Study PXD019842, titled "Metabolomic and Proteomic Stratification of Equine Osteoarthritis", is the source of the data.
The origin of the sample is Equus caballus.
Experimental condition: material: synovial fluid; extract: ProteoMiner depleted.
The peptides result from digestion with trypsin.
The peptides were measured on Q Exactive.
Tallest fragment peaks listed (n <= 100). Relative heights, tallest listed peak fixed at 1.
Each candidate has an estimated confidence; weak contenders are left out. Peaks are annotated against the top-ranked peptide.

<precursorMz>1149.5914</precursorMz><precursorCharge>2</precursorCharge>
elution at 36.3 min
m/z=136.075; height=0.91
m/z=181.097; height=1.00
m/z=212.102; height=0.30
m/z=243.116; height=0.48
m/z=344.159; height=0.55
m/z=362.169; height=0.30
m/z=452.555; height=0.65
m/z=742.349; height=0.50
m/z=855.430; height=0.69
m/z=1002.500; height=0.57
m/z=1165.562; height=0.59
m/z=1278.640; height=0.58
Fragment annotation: 742.35 b6, 855.43 b7 +L, 1002.50 b8 +F, 1165.56 b9 +Y, 1278.64 b10 +L, 212.10 NP internal, 344.16 PTY-H2O internal, 362.17 PTY internal, 136.08 Imm-Y
What it could be:
- LEAYQHLFYLLQTNPTYLA | fairly confident
Error: -2.2 ppm; Matched intensity: 70%; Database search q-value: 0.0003; Source protein: Ras GTPase-activating-like protein IQGAP1 (IQGAP1, A0A3Q2HXB2); Organism: Equus caballus; Precursor neutral mass: 2297.168 Da